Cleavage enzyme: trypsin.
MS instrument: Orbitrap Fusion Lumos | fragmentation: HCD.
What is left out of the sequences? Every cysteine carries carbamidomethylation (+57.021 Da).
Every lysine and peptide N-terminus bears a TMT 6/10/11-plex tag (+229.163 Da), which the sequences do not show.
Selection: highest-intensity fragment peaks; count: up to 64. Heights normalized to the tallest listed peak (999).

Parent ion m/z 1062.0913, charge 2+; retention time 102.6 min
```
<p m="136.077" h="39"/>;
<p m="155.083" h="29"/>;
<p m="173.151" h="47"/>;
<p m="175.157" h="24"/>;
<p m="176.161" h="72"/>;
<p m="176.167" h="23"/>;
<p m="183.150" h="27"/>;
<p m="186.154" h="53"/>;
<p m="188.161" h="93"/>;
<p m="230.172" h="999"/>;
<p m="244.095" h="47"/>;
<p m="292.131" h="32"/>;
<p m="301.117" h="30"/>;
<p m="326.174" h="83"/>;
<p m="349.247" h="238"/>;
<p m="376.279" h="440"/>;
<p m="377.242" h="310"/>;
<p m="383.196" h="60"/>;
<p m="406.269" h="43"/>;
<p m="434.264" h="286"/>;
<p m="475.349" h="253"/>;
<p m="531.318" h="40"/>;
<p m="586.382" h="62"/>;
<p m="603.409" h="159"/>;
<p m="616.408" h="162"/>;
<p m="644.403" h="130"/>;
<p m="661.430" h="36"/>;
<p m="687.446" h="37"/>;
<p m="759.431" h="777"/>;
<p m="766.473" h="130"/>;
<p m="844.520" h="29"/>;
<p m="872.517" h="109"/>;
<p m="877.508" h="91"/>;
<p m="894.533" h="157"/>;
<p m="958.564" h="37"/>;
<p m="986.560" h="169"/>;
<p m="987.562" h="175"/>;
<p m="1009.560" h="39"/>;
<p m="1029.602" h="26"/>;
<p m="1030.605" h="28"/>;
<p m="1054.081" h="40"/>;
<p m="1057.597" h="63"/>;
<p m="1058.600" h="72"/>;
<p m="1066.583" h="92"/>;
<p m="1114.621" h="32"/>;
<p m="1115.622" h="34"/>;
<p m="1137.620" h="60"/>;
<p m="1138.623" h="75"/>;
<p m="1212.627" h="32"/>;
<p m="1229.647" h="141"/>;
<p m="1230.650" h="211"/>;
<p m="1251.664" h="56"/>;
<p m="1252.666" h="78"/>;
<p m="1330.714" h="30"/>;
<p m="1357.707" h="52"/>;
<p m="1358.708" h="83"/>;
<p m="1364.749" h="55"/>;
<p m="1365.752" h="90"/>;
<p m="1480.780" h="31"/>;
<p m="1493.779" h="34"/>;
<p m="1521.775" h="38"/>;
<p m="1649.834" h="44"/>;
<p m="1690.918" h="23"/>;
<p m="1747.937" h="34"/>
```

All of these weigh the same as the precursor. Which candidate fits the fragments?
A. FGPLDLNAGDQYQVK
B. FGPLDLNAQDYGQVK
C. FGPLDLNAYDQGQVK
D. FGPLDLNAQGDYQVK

Selected: A, FGPLDLNAGDQYQVK. Matches among the b and y ions: 21 for A, 15 for B, 15 for C and 17 for D.

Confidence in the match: 0.99
Identified fragments:
376.279: y1
475.349: y2
603.409: y3
766.473: y4
894.533: y5
1009.560: y6
1066.583: y7
1137.620: y8
1251.664: y9
1364.749: y10
377.242: b1
434.264: b2
531.318: b3
644.403: b4
759.431: b5
872.517: b6
986.560: b7
1057.597: b8
1114.621: b9
1229.647: b10
1357.707: b11
586.382: y3-NH3
877.508: y5-NH3
1212.627: b10-NH3
349.247: a1
406.269: a2
616.408: a4
844.520: a6
958.564: a7
1029.602: a8
155.083: GP internal
244.095: DQ internal
292.131: QY internal
301.117: GDQ internal
326.174: PLD internal
383.196: GPLD internal
136.077: immonium Y
230.172: whole tag
987.562: b7 iso1
1030.605: a8 iso1
1058.600: b8 iso1
1115.622: b9 iso1
1138.623: y8 iso1
1230.650: b10 iso1
1252.666: y9 iso1
1358.708: b11 iso1
1365.752: y10 iso1